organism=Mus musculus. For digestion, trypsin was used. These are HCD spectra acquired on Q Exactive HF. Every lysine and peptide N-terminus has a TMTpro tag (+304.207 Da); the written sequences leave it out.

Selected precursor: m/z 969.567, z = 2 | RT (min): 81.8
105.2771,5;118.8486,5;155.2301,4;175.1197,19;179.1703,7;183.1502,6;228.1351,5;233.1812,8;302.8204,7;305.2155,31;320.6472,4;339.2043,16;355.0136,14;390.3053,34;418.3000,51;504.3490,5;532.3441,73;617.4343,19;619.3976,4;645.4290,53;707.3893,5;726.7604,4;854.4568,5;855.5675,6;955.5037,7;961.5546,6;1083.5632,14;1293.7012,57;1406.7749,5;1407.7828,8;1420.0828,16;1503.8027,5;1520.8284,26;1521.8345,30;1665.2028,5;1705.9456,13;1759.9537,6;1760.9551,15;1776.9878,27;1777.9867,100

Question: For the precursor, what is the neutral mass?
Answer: 1937.119 Da, from (m/z − 1.00728) × 2.

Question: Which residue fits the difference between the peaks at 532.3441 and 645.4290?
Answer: The gap comes to 113.0849. The residue that fits is leucine or isoleucine (L/I), residue mass 113.0841.

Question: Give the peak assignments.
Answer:
175.1197,y1
228.1351,internal-NL
305.2155,cleaved tag
339.2043,internal-PIQ
390.3053,a1
418.3000,b1
504.3490,a2
532.3441,b2
617.4343,a3
645.4290,b3
707.3893,y6
854.4568,y7
855.5675,b5
955.5037,y8
1083.5632,y9
1293.7012,y11
1406.7749,y12
1407.7828,y12 iso1
1503.8027,y13-NH3
1520.8284,y13
1521.8345,y13 iso1

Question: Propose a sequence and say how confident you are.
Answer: INLPIQTFSALNFR [99%]

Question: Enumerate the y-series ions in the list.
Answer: y1, y6, y7, y8, y9, y11, y12 and y13.

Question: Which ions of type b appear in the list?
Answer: b1, b2, b3 and b5.